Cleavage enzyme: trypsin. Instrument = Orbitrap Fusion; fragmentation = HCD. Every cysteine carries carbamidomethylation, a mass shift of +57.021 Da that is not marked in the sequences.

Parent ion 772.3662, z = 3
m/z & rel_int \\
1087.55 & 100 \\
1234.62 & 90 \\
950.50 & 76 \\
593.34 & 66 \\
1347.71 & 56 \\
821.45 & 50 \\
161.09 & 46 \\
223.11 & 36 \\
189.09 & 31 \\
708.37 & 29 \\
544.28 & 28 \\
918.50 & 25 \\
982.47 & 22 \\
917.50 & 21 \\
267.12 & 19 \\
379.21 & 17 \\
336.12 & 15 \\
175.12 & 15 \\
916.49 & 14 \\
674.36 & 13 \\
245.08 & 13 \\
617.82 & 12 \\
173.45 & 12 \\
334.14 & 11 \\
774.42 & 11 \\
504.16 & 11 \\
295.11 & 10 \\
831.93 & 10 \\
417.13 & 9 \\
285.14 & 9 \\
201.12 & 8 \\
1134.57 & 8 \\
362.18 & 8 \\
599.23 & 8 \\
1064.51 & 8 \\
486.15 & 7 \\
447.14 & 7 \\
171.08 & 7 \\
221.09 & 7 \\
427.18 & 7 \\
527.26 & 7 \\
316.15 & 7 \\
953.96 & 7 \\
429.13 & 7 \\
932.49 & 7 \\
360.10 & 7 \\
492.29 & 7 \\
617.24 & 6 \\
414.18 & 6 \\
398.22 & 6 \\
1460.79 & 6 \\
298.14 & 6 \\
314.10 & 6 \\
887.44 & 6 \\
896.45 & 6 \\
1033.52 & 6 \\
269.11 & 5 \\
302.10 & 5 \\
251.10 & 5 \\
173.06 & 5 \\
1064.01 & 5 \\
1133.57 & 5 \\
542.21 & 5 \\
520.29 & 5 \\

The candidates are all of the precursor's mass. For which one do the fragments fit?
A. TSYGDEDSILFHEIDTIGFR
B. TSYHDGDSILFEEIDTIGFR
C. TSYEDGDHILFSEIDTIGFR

Best fit: A

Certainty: confident
Peak assignments: y1 175.12 | y3 379.21 | y4 492.29 | y5 593.34 | y6 708.37 | y7 821.45 | y8 950.50 | y9 1087.55 | y9 2+ 544.28 | y10 1234.62 | y10 2+ 617.82 | y11 1347.71 | y11 2+ 674.36 | y12 1460.79 | y13 2+ 774.42 | y14 2+ 831.93 | y15 2+ 896.45 | y16 2+ 953.96 | y17 2+ 982.47 | y18 2+ 1064.01 | b2 189.09 | y3-NH3 362.18 | y8-H2O 932.49 | y15-H2O 2+ 887.44 | b2-H2O 171.08 | b3-H2O 334.14 | a2 161.09 | GD internal 173.06 | SI internal 201.12 | YG internal 221.09 | SY-CO internal 223.11 | DE internal 245.08 | SY internal 251.10 | FH internal 285.14 | DSI-H2O internal 298.14 | GDE internal 302.10 | DSI internal 316.15 | YGD internal 336.12 | DED internal 360.10 | LFH internal 398.22 | FHE internal 414.18 | GDED internal 417.13 | DEDS internal 447.14 | LFHE internal 527.26 | y18 2+ 13C 1064.51